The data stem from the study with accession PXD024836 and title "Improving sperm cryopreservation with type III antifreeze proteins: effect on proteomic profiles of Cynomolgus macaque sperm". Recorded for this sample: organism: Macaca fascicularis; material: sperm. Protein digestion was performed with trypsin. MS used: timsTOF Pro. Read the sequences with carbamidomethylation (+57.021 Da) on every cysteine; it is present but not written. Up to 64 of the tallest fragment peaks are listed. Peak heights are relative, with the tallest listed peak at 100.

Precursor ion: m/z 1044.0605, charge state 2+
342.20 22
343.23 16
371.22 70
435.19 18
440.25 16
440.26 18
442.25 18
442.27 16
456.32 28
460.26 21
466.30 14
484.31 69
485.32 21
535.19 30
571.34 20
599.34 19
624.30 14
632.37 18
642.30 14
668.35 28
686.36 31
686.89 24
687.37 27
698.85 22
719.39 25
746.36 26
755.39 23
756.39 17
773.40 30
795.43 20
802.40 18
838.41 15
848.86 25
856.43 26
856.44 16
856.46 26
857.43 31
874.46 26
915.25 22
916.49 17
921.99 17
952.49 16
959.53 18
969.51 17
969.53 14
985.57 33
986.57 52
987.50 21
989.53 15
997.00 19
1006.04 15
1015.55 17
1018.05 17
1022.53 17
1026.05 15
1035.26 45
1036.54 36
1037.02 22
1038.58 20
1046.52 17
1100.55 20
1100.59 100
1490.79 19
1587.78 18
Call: GSLLIDSSTIDPAVSK[+43.0058]ELAK
Estimated confidence: very weak
Other candidates: GSLLIDSSTIDPAVSKELAK[+43.0058] (very weak)
Measured neutral mass: 2086.106 Da
Identified fragments, assuming the first: 342.20 is LID internal; 343.23 is a4; 371.22 is b4; 442.27 is y4-H2O; 460.26 is y4; 466.30 is b5-H2O; 484.31 is b5; 571.34 is a6; 599.34 is b6; 668.35 is b7-H2O; 686.36 is b7; 755.39 is b8-H2O; 773.40 is b8; 802.40 is y15++; 856.44 is b9-H2O; 874.46 is b9; 969.53 is b10-H2O; 985.57 is y9; 1015.55 is y19++; 1100.59 is y10